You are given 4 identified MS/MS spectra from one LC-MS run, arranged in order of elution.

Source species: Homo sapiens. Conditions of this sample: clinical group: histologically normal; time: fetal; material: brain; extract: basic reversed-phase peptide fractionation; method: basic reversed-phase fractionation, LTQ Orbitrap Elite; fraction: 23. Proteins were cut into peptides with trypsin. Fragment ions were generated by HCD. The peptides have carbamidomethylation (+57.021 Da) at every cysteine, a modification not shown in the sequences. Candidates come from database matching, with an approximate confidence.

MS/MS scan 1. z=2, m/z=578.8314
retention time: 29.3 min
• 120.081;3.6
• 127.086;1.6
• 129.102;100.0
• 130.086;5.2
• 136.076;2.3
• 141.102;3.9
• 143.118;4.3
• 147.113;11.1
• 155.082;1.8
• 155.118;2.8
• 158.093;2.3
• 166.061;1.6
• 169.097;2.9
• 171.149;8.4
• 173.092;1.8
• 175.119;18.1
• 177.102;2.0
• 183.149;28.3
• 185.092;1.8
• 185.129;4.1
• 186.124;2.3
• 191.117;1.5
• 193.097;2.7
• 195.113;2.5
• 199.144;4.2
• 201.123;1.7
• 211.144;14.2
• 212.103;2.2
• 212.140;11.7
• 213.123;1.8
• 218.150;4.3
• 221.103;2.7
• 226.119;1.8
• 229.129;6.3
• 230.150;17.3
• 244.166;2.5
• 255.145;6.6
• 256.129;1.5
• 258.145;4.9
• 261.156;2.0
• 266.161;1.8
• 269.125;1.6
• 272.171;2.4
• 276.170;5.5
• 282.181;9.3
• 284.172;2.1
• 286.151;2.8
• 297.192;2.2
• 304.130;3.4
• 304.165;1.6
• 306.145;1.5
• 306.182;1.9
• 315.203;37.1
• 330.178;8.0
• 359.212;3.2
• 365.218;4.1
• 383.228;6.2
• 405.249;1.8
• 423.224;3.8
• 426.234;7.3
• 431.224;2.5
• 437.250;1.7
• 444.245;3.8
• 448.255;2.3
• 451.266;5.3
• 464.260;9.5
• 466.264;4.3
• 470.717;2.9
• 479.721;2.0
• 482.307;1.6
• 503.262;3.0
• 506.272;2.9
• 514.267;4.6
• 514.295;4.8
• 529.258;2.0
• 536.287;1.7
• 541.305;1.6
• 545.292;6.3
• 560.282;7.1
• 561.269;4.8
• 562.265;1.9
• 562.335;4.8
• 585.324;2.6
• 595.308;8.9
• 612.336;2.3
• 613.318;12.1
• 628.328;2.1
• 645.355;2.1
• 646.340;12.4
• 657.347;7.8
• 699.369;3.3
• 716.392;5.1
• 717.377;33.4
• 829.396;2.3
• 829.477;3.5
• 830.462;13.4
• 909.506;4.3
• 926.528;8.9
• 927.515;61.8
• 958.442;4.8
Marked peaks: 147.113 y1 +K, 218.150 y2 +A, 315.203 y3 +P, 444.245 y4 +Q(+0.98), 545.292 y5 +T, 646.340 y6 +T, 717.377 y7 +A, 830.462 y8 +L, 927.515 y9 +P, 464.260 y9++, 230.150 b2 +TK, 129.102 y1-H2O, 130.086 y1-NH3, 201.123 y2-NH3, 297.192 y3-H2O, 426.234 y4-H2O, 628.328 y6-H2O, 699.369 y7-H2O, 909.506 y9-H2O, 212.140 b2-H2O, 213.123 b2-NH3, 282.181 internal PLA, 383.228 internal PLAT, 613.318 internal PLATTQ(+0.98)
Interpretation: TKPLATTQ(+0.98)PAK (0.99)
Precursor error: -1.5 ppm
Source protein: Microtubule-associated protein 4 (MAP4, P27816)
Neutral mass: 1155.648 Da

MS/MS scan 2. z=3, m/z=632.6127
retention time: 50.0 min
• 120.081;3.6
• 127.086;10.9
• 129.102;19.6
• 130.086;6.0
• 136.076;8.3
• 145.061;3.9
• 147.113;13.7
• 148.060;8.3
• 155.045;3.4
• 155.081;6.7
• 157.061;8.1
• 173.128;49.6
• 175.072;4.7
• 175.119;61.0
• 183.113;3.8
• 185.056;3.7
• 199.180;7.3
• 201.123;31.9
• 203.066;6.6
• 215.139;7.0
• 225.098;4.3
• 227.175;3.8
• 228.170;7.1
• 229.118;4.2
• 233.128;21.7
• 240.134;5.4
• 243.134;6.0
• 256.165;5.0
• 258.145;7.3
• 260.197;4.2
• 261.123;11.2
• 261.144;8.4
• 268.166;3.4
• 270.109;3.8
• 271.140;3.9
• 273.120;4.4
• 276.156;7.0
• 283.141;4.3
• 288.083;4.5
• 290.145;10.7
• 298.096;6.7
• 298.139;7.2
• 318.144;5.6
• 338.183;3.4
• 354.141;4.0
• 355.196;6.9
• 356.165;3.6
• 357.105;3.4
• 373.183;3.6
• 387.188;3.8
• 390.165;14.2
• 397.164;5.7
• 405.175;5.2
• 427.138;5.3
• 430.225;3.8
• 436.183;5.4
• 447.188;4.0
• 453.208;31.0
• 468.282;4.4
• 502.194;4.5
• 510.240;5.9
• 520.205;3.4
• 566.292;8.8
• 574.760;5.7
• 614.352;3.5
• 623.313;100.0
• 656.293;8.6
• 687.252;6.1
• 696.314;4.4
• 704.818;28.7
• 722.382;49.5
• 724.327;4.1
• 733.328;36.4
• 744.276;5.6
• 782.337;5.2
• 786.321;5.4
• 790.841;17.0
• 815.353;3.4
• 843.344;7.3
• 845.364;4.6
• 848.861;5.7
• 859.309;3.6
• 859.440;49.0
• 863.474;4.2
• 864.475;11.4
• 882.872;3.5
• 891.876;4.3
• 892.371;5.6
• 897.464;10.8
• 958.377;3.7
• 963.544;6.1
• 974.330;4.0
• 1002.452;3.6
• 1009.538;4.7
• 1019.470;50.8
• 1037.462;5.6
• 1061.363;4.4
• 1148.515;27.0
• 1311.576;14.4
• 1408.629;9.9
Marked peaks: 175.119 y1 +R, 290.145 y2 +D, 453.208 y3 +Y, 566.292 y4 +I, 623.313 y5 +G, 722.382 y6 +V, 859.440 y7 +H, 430.225 y7++, 1019.470 y8 +C, 510.240 y8++, 1148.515 y9 +E, 574.760 y9++, 1311.576 y10 +Y, 656.293 y10++, 1408.629 y11 +P, 704.818 y11++, 733.328 y12++ +G, 790.841 y13++ +N(+0.98), 891.876 y15++ +SD, 201.123 b2 +IS, 273.120 y2-NH3, 436.183 y3-NH3, 1002.452 y8-NH3, 724.327 y12-H2O++, 882.872 y15-H2O++, 183.113 b2-H2O, 298.139 b3-H2O, 173.128 a2, 127.086 internal GP-CO, 155.081 internal GP, 175.072 internal SD-CO, 185.056 internal SD-H2O, 203.066 internal SD, 233.128 internal PY-CO, 261.123 internal PY, 270.109 internal N(+0.98)GP, 288.083 internal DN(+0.98)G, 298.096 internal CH, 318.144 internal GPY, 390.165 internal PYE, 397.164 internal CHV, 427.138 internal ECH, 447.188 internal GPYE, 687.252 internal PYECH, 786.321 internal PYECHV, 136.076 Imm-Y, 892.371 y15++ 13C
Interpretation: ISDN(+0.98)GPYECHVGIYDR (0.99)
Precursor error: +0.4 ppm
Source protein: Immunoglobulin superfamily member 21 (IGSF21, Q96ID5)
Neutral mass: 1894.816 Da

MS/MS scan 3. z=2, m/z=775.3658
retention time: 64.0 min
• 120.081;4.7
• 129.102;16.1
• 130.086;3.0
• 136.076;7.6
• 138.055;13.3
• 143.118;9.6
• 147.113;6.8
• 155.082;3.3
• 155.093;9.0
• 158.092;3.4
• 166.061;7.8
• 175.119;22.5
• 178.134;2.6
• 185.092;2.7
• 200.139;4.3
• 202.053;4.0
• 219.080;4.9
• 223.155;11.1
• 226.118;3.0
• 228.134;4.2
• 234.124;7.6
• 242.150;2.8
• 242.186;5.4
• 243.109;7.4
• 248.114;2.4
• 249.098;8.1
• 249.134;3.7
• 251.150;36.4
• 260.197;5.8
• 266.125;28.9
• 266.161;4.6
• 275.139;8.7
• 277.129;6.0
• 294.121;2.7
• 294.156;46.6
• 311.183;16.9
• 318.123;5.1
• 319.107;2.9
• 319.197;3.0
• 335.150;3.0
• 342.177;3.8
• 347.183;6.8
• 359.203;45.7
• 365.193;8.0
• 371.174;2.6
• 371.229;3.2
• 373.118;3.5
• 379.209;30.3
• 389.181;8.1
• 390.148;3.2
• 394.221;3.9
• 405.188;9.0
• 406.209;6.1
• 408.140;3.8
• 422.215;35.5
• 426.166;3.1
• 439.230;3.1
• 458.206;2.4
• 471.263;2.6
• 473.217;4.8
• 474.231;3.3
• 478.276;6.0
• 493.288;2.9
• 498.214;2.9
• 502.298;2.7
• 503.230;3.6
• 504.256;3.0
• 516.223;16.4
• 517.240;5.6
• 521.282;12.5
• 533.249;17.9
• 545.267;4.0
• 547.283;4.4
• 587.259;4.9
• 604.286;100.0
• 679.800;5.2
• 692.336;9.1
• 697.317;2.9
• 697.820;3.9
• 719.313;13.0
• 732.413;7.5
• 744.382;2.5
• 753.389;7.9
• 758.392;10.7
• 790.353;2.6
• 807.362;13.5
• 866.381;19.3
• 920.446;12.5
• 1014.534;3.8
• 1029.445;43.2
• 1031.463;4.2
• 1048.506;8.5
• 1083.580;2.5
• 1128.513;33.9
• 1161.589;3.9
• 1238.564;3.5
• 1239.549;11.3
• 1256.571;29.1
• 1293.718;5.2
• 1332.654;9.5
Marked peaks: 175.119 y1 +R, 335.150 y2 +C, 533.249 y4 +PT, 604.286 y5 +A, 719.313 y6 +D, 866.381 y7 +F, 1029.445 y8 +Y, 1128.513 y9 +V, 1256.571 y10 +Q, 697.317 y11++ +H, 294.156 b2 +(+43.01)-LH, 422.215 b3 +Q, 521.282 b4 +V, 158.092 y1-NH3, 318.123 y2-NH3, 516.223 y4-NH3, 587.259 y5-NH3, 1238.564 y10-H2O, 1239.549 y10-NH3, 405.188 b3-NH3, 504.256 b4-NH3, 679.800 b11-NH3++, 129.102 a1, 266.161 a2, 394.221 a3, 493.288 a4, 200.139 internal QV-CO, 228.134 internal QV, 266.125 internal HQ, 365.193 internal HQV, 426.166 internal YFD, 120.081 Imm-F, 136.076 Imm-Y, 697.820 y11++ 13C
Interpretation: (+43.01)-LHQVYFDAPTCR (0.99)
Precursor error: +1.7 ppm
Source protein: Synaptophysin (SYP, P08247)
Neutral mass: 1548.717 Da

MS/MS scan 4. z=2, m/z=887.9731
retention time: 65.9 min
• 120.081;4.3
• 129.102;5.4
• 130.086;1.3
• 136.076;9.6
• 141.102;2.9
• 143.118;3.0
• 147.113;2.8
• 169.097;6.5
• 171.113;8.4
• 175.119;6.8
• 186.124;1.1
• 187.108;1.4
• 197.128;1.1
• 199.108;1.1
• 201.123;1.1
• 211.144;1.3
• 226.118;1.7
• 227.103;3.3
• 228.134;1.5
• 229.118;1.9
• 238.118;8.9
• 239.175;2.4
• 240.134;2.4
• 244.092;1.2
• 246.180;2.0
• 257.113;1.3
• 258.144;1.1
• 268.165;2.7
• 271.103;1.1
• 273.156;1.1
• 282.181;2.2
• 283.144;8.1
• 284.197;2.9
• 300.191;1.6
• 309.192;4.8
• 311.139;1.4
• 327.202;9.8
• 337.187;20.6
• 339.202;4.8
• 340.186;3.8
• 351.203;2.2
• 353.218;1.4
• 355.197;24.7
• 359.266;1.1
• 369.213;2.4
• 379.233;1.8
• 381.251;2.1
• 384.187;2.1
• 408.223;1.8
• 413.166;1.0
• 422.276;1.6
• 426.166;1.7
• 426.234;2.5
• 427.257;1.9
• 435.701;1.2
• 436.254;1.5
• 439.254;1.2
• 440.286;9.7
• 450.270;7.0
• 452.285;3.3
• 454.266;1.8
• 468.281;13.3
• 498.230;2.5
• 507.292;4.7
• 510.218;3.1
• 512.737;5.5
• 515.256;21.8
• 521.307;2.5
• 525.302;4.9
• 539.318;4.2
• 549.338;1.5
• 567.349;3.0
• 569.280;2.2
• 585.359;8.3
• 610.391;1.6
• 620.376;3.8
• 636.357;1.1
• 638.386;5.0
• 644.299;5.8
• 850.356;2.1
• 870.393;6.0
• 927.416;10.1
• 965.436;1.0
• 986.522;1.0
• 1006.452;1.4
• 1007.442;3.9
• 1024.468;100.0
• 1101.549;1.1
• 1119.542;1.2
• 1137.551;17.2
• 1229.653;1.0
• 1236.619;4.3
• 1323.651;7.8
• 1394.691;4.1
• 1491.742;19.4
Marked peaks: 175.119 y1 +R, 515.256 y5, 644.299 y6 +E, 870.393 y8 +PE, 927.416 y9 +G, 1024.468 y10 +P, 512.737 y10++, 1137.551 y11 +L, 569.280 y11++, 1236.619 y12 +V, 1323.651 y13 +S, 1394.691 y14 +A, 1491.742 y15 +P, 171.113 b2 +VA, 284.197 b3 +I, 381.251 b4 +P, 452.285 b5 +A, 539.318 b6 +S, 638.386 b7 +V, 498.230 y5-NH3, 1006.452 y10-H2O, 1007.442 y10-NH3, 1119.542 y11-H2O, 521.307 b6-H2O, 620.376 b7-H2O, 143.118 a2, 610.391 a7, 141.102 internal PA-CO, 169.097 internal PA, 187.108 internal SV, 199.108 internal PE-CO, 211.144 internal IP, 227.103 internal PE, 240.134 internal ASV-H2O, 244.092 internal GGQ(+0.98), 258.144 internal ASV, 268.165 internal LPG, 282.181 internal AIP, 300.191 internal SVL, 353.218 internal AIPA, 355.197 internal PASV, 369.213 internal IPAS, 413.166 internal GPEE, 468.281 internal PASVL, 510.218 internal PGPEE
Interpretation: VAIPASVLPGPEEPGGQ(+0.98)R (0.99)
Precursor error: +3.1 ppm
Source protein: Nestin (NES, P48681)
Neutral mass: 1773.932 Da